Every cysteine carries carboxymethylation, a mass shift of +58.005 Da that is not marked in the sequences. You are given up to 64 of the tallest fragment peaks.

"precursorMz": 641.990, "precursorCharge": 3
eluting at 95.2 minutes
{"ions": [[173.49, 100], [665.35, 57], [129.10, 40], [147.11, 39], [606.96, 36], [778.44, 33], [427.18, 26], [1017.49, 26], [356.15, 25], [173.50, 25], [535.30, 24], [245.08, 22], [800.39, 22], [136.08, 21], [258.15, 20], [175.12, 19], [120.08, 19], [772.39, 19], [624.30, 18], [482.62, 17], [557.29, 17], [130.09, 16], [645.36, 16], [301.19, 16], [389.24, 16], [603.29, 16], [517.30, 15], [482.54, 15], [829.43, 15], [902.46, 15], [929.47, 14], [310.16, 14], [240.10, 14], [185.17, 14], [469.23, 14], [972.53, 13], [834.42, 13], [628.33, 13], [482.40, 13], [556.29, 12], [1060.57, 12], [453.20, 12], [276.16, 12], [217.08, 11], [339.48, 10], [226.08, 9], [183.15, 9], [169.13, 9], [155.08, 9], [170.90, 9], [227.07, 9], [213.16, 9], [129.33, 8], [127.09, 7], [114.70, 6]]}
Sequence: LPEEPVLEDEQQQLEK
Match probability: 99%
Close rivals: -
Mods: none
Molecular formula: C83H134N20O32
Calculated mass: 1922.9473 Da
Backbone bonds with an ion: 10 of 15
Identified fragments: 129.10 -> y1-H2O, 130.09 -> y1-NH3, 147.11 -> y1, 183.15 -> a2, 258.15 -> y2-H2O, 276.16 -> y2, 356.15 -> internal PEE, 389.24 -> y3, 453.20 -> internal PEEP, 469.23 -> b4, 517.30 -> y4, 628.33 -> y5-NH3, 645.36 -> y5, 665.35 -> b6, 778.44 -> b7, 902.46 -> y7, 1017.49 -> y8

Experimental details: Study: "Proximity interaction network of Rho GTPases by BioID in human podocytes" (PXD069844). Origin (species): Homo sapiens. Recorded for this sample: material: immortalized podocytes, streptavidin pulldown; treatment: BioID bait Rac1; genotype: nucleotide-free mutant. Protease: trypsin. Note that the instrument was Orbitrap Fusion.